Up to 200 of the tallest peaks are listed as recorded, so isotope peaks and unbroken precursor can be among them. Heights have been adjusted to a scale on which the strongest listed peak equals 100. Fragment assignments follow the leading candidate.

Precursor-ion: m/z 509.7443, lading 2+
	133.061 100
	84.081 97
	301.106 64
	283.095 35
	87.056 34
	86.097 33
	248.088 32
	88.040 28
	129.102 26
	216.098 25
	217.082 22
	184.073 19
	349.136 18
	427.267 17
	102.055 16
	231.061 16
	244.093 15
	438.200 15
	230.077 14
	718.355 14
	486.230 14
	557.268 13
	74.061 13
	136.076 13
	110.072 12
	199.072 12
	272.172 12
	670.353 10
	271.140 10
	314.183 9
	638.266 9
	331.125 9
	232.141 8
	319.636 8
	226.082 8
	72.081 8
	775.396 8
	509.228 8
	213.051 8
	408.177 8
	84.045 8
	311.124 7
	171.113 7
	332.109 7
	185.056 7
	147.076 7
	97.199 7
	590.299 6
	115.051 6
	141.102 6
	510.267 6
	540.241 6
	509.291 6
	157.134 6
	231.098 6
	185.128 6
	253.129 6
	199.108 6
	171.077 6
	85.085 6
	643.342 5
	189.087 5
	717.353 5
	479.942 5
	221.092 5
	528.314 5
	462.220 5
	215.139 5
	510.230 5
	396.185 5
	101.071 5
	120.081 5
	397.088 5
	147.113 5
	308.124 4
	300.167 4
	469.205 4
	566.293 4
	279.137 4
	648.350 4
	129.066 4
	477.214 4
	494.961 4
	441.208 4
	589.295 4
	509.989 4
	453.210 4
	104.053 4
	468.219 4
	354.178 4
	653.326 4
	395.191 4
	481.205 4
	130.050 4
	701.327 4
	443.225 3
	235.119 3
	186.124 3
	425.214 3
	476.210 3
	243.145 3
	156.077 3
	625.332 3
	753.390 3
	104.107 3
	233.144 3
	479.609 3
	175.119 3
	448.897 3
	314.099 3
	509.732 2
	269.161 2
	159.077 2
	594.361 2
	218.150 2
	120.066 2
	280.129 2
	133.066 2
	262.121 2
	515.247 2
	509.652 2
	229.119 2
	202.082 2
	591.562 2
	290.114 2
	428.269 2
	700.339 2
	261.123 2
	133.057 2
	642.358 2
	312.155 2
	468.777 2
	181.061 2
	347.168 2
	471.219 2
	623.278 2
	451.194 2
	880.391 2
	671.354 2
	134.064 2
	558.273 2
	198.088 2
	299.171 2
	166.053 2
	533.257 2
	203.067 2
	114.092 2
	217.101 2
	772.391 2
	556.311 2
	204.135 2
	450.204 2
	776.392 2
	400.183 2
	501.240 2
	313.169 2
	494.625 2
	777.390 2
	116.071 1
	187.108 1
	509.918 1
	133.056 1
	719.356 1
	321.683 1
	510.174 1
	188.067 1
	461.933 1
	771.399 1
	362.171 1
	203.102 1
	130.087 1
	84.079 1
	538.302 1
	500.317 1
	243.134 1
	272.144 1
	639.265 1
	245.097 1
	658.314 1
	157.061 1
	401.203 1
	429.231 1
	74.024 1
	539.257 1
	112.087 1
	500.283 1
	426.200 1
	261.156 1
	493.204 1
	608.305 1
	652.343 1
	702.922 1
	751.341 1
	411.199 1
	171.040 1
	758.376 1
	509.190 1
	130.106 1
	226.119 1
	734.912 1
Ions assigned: 133.061 = y1 +N | 248.088 = y2 +D | 349.136 = y3 +T | 462.220 = y4 +I | 533.257 = y5 +A | 775.396 = y6 +K[GG] | 244.093 = b2 +NE | 486.230 = b3 +K[GG] | 557.268 = b4 +A | 279.137 = b4 2+ | 670.353 = b5 +I | 771.399 = b6 +T | 115.051 = y1-H2O | 230.077 = y2-H2O | 231.061 = y2-NH3 | 331.125 = y3-H2O | 332.109 = y3-NH3 | 515.247 = y5-H2O | 226.082 = b2-H2O | 468.219 = b3-H2O | 469.205 = b3-NH3 | 539.257 = b4-H2O | 540.241 = b4-NH3 | 652.343 = b5-H2O | 653.326 = b5-NH3 | 753.390 = b6-H2O | 87.056 = a1 | 216.098 = a2 | 642.358 = a5 | 401.203 = AITD internal | 425.214 = EK[GG]A-H2O internal | 427.267 = K[GG]AI internal | 443.225 = EK[GG]A internal | 528.314 = K[GG]AIT internal | 556.311 = EK[GG]AI internal | 74.061 = Imm-T | 84.045 = Imm-E-H2O | 86.097 = Imm-L/I | 88.040 = Imm-D | 102.055 = Imm-E | 134.064 = y1 iso1 | 217.101 = a2 iso1 | 245.097 = b2 iso1 | 428.269 = K[GG]AI internal iso1 | 558.273 = b4 iso1 | 671.354 = b5 iso1 | 776.392 = y6 iso1 | 777.390 = y6 iso2
Ranking:
* NEK[GG]AITDN [99%]
Mods: a diglycine remnant of ubiquitin on K3 | Calculated monoisotopic mass: 1017.4727 Da | Bonds covered: 6 of 7 | Protein's organism: Caenorhabditis elegans | Specificity: one end was not made by the enzyme | Order taken from the database: N1-E2

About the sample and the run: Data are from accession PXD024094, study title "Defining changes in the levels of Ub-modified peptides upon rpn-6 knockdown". The sample material stems from Caenorhabditis elegans. The sample: material: whole worms; genotype: wild type; time: day 5 of adulthood; extract: diGly (K-ε-GG) peptide enrichment; treatment: rpn-6 RNAi. Peptides were generated by digestion with trypsin. Instrument: Q Exactive HF, HCD.